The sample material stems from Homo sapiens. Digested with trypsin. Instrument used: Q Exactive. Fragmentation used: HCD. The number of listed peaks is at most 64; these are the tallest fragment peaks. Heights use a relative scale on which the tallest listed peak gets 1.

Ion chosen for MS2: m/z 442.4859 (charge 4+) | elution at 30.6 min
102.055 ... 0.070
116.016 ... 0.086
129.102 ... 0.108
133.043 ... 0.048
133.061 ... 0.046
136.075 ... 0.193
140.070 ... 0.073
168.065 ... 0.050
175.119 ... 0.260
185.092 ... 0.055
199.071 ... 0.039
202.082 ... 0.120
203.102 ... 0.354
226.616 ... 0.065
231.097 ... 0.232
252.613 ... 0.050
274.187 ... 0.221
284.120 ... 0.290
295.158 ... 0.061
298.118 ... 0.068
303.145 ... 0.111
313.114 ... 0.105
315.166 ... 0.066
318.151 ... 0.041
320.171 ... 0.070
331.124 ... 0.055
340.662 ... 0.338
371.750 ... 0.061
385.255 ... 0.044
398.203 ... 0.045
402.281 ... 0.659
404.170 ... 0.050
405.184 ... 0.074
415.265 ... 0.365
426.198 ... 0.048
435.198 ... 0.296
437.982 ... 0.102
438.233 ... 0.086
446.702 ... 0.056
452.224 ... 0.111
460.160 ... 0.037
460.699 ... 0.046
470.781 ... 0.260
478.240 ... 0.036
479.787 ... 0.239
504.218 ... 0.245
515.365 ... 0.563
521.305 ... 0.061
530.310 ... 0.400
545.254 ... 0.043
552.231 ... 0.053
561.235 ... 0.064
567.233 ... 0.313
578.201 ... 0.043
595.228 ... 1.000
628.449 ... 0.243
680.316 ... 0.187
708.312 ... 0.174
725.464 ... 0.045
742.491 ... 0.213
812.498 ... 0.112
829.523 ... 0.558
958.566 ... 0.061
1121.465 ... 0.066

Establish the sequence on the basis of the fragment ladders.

With a charge of 4+, the precursor at m/z 442.4859 amounts to 1765.914 Da as a neutral molecule.

y ladder from the C-terminus, baseline water + proton = 19.018:
y1 175.119: +156.101 = R
y2 274.187: +99.068 = V
y3 402.281: +128.094 = K
y4 515.365: +113.084 = L/I
y5 628.449: +113.084 = L/I
y6 742.491: +114.042 = N
y7 829.523: +87.032 = S
y8 958.566: +129.043 = E
Remaining mass between the last y ion and MH+: 808.36 = a gap of unknown composition

Reading from the N-terminal end, the b series starts at a proton (1.007):
b2 320.171: +319.164 = tentatively R + Y, order unknown
b3 435.198: +115.027 = D
b4 595.228: +160.030 = C(+57.02)
b5 708.312: +113.084 = L/I

Joining the ladders at b 708.312 and y 958.566: 101.05 = T

These steps get as far as <gap 319.164>DC[Carbamidomethyl]LTESNLLKVR, leaving the gaps open. Read L as L or I.

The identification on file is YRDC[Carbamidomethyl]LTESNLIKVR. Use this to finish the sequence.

319.164 Da is YR, whose residues add up to 319.164.
Its calculated mass is 1765.915 Da, and the precursor gives 1765.914.

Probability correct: 0.99
What each peak is:
Imm-E: 102.055
Imm-C(cam): 133.043
Imm-Y: 136.075
y1: 175.119
internal-SN: 202.082
internal-TE-28: 203.102
internal-TE: 231.097
y2: 274.187
b4^2+: 298.118
b2-17: 303.145
internal-ESN-18: 313.114
internal-SNL: 315.166
b2: 320.171
internal-ESN: 331.124
y6^2+: 371.750
y3-17: 385.255
y3: 402.281
b6^2+: 405.184
y7^2+: 415.265
b3: 435.198
precursor-18^4+: 437.982
precursor-17^4+: 438.233
b7-18^2+: 460.699
y8-18^2+: 470.781
y8^2+: 479.787
b8-18^2+: 504.218
y4: 515.365
y9-18^2+: 521.305
y9^2+: 530.310
b9-18^2+: 561.235
a4: 567.233
b4-17: 578.201
b4: 595.228
y5: 628.449
a5: 680.316
b5: 708.312
y6-17: 725.464
y6: 742.491
y7-17: 812.498
y7: 829.523
y8: 958.566
b9-18: 1121.465